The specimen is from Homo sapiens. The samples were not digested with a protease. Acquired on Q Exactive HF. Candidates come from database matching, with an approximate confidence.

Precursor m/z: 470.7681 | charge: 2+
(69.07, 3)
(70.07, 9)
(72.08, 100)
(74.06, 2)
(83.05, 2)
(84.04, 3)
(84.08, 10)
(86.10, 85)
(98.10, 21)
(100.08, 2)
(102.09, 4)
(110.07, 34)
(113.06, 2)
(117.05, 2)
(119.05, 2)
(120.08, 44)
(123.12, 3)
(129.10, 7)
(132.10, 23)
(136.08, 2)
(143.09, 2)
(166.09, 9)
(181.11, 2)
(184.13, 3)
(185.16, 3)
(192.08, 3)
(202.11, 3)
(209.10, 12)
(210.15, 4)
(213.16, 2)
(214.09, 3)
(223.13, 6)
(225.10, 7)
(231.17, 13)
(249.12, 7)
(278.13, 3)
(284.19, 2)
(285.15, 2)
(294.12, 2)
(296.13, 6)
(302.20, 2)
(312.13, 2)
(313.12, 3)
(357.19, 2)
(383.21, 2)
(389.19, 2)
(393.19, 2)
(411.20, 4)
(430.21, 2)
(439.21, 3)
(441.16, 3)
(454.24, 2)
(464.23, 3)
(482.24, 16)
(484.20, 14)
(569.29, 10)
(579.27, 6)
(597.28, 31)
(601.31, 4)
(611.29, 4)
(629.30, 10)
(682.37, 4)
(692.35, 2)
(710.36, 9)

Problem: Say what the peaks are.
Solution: immonium V = 72.08, immonium L/I = 86.10, immonium H = 110.07, y1 = 132.10, a2 = 181.11, b2 = 209.10, y2-H2O = 213.16, int. HS = 225.10, y2 = 231.17, b3-H2O = 278.13, b3 = 296.13, int. SMGI = 389.19, b5 = 484.20, a6 = 569.29, b6-H2O = 579.27, b6 = 597.28, a7 = 682.37, b7-H2O = 692.35, b7 = 710.36

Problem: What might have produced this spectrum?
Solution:
1. AHSMGIIVL, probability 0.99

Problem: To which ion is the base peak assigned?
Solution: The signal at m/z 72.08 corresponds to immonium V, namely the immonium ion of valine.

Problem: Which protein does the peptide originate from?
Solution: 1,4-alpha-glucan-branching enzyme (GBE1, Q04446), residues 276 to 284.

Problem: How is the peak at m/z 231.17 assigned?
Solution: m/z 231.17 is y2: the last 2 residues (VL), charge 1+.

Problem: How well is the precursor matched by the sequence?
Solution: Since the calculated m/z is 470.7679, the error works out to +0.5 ppm.